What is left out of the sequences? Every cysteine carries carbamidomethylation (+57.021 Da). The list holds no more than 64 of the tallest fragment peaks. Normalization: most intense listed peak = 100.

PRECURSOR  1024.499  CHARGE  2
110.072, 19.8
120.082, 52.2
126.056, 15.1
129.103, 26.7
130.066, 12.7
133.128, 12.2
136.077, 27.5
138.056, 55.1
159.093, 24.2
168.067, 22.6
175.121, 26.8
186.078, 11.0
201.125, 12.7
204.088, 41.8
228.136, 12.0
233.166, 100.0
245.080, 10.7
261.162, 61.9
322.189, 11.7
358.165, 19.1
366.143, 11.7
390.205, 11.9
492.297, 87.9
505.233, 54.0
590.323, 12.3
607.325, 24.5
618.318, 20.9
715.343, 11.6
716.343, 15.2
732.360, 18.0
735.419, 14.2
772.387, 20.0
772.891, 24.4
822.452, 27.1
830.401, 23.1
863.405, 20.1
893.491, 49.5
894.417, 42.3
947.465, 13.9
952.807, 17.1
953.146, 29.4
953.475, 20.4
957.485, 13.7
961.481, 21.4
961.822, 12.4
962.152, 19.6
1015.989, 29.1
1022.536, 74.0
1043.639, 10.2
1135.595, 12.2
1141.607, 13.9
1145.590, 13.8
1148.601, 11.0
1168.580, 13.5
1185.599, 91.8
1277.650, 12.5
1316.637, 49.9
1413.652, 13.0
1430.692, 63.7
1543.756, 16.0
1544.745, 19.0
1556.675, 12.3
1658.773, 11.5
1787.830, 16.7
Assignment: FIEDLNMYEASKDGLFR
Match confidence: 0.99
Next best: n/a
Modifications: none
Theoretical neutral mass: 2046.9721 Da
Neutral mass: 2046.983 Da
Matched peaks: a2+ (233.166) | y10+ (1185.599) | y4+ (492.297) | y9+ (1022.536) | y12+ (1430.692) | b2+ (261.162) | b4+ (505.233) | imm F (120.082) | y11+ (1316.637) | y8+ (893.491) | y15++ (894.417) | p-NH3++ (1015.989) | imm Y (136.077) | y7+ (822.452) | y1+ (175.121) | y5+ (607.325) | y13++ iso1 (772.891) | b5+ (618.318) | b7+ (863.405) | y13++ (772.387) | int(IED) (358.165) | b6+ (732.360) | y15+ (1787.830) | y13+ (1543.756) | y6+ (735.419) | y10-NH3+ (1168.580) | y12-NH3+ (1413.652) | a5+ (590.323) | int(LN) (228.136) | b3+ (390.205) | y2+ (322.189) | b6-NH3+ (715.343) | int(ED) (245.080)

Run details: The sample material stems from Homo sapiens. Sample details: extract: whole proteome; method: triplex SILAC (light/medium/heavy), basic reversed-phase fractionation, Q Exactive; silac mix: light DMSO, medium lenalidomide 1 uM, heavy lenalidomide 10 uM; fraction: 16. The digestion used trypsin. The fragments were produced by HCD.